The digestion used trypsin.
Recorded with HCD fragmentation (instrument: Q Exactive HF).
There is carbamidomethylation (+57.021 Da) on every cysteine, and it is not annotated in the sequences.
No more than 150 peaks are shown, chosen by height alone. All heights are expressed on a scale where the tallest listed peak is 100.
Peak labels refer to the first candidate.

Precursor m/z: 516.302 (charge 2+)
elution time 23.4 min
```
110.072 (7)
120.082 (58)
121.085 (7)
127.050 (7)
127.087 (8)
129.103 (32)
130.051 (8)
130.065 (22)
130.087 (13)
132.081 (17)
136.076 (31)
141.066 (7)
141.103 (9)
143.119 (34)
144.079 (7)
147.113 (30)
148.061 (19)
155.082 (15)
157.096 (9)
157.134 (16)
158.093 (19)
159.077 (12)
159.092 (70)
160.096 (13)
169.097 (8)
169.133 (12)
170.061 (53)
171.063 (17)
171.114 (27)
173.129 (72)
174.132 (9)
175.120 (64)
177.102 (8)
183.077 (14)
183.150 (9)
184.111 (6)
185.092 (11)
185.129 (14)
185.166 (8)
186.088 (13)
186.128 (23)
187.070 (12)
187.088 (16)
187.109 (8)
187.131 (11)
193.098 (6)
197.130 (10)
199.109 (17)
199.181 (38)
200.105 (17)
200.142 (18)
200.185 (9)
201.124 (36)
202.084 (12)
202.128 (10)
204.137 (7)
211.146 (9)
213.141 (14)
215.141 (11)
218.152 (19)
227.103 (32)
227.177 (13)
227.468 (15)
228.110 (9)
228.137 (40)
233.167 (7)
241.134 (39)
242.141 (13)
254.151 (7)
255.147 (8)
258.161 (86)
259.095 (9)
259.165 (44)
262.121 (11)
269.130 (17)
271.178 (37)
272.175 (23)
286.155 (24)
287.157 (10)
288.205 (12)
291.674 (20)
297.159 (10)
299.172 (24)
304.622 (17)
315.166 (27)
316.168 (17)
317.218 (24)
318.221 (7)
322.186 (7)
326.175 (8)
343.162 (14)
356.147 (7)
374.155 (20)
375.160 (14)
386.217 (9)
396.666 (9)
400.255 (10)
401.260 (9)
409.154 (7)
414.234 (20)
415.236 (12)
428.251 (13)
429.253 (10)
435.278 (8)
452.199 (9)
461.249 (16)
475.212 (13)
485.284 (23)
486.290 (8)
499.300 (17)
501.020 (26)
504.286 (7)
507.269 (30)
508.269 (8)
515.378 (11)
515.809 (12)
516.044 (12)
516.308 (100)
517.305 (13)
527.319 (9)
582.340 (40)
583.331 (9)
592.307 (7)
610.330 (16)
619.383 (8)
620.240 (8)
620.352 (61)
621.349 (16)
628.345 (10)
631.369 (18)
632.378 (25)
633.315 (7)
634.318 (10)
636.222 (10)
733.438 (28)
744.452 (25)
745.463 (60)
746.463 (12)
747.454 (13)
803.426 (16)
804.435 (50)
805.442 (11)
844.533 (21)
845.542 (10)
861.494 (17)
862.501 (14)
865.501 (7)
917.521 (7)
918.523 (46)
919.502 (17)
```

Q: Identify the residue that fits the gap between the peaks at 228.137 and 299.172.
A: The peaks are 71.035 apart, matching alanine (A) with residue mass 71.037.

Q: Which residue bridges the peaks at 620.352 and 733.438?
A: The separation is 113.086, consistent with leucine or isoleucine (L/I) at residue mass 113.084.

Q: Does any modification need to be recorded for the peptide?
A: No, none.

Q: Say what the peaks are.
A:
175.120 y1 +R
322.186 y2 +F
507.269 y4 +AN
620.352 y5 +L
733.438 y6 +I
861.494 y8 +GA
918.523 y9 +G
171.114 b2 +LG
228.137 b3 +G
299.172 b4 +A
158.093 y1-17
143.119 a2
200.142 a3
271.178 a4
516.308 prec^2
186.088 int. GGA
120.082 immonium F
121.085 immonium F 13C
508.269 y4 13C
862.501 y8 13C

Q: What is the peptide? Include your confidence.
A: LGGAILANFR
How sure: 99%

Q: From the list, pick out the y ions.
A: y1, y2, y4, y5, y6, y8 and y9.